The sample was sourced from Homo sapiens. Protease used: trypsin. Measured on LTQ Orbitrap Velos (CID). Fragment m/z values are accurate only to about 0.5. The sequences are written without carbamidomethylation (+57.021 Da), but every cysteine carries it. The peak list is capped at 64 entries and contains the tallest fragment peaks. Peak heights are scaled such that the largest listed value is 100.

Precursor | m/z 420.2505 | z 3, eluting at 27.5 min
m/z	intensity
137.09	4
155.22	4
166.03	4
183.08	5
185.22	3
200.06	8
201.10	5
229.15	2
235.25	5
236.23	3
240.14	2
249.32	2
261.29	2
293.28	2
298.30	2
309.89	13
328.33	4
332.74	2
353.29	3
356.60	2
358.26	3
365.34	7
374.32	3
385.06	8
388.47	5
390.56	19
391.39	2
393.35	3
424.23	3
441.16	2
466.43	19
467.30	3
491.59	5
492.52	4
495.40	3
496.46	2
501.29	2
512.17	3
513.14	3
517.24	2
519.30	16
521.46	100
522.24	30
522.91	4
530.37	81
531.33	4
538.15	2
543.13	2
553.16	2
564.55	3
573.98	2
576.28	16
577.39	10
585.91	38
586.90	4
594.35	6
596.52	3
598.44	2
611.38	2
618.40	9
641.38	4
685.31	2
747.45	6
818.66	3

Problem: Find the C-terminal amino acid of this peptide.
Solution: Lysine, symbol K.

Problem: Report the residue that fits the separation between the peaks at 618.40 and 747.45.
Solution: Observed 129.05, residue mass 129.04, matched to glutamate (E).

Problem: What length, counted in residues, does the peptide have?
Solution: Peptide length = 11 residues.

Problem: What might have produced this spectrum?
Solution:
#1 AQQLAEVEVK(+8)K(+8) - confident

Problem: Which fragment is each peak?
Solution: 155.22: y(1)+; 519.30: y(4)+; 618.40: y(5)+; 309.89: y(5)++; 747.45: y(6)+; 374.32: y(6)++; 466.43: y(8)++; 530.37: y(9)++; 594.35: y(10)++; 200.06: b(2)+; 441.16: b(4)+; 641.38: b(6)+; 501.29: y(4)-H2O+; 521.46: y(9)-H2O++; 183.08: b(2)-NH3+; 424.23: b(4)-NH3+

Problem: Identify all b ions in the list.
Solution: b2, b4 and b6.

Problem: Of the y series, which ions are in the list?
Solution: y1, y4, y5, y6, y8, y9 and y10.

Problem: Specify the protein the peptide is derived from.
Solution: Major vault protein (MVP, Q14764), residues 784 to 794.